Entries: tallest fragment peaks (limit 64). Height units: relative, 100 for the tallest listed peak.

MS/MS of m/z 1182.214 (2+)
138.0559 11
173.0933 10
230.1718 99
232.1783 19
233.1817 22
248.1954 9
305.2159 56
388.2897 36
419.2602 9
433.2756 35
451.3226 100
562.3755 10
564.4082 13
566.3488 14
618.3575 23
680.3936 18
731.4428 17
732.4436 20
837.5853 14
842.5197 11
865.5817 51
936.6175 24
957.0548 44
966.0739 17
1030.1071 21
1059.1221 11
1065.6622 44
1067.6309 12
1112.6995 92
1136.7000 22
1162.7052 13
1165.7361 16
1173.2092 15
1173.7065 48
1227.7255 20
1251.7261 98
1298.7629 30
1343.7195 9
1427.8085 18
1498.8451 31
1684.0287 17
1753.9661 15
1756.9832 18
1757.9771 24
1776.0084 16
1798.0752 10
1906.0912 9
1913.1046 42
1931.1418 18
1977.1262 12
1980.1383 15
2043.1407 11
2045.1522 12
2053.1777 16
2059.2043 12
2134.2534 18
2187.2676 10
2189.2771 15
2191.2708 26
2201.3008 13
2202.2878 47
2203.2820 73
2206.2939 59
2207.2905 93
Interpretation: [TMTpro]-QK[TMTpro]AEADK[TMTpro]NDK[TMTpro]
Reliability: very high, 99%
Modified residues: a TMTpro tag on the N-terminus, a TMTpro tag on K2, a TMTpro tag on K7 and a TMTpro tag on K10 | Neutral mass: 2362.413 Da | Order not fixed by the main ion series: none
Peak annotations:
whole tag 305.2159
b1 433.2756
y1 451.3226
y2 566.3488
y3 680.3936
a2 837.5853
b7++ 842.5197
b2 865.5817
b3 936.6175
b9++ 957.0548
y9++ 966.0739
b4 1065.6622
y4 1112.6995
b5 1136.7000
parent-H2O++ 1173.2092
parent-NH3++ 1173.7065
y5 1227.7255
b6 1251.7261
y6 1298.7629
y7 1427.8085
y8 1498.8451
b7 1684.0287
b8 1798.0752
b9 1913.1046
y9 1931.1418

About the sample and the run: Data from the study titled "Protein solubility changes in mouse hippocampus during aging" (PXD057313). The sample material stems from Mus musculus. Hippocampal tissue fractions run on short gels, in-gel trypsin digestion, TMT18-plex labelling, pooled, basic pH RP fractionation, nano C18 90 min gradient LC-MS/MS on Orbitrap Exploris 480, data-dependent HCD. Sample conditions: run type: fraction series; material: hippocampus; fraction: 1. Peptides were generated by digestion with trypsin. Instrument and fragmentation method: Orbitrap Exploris 480, HCD.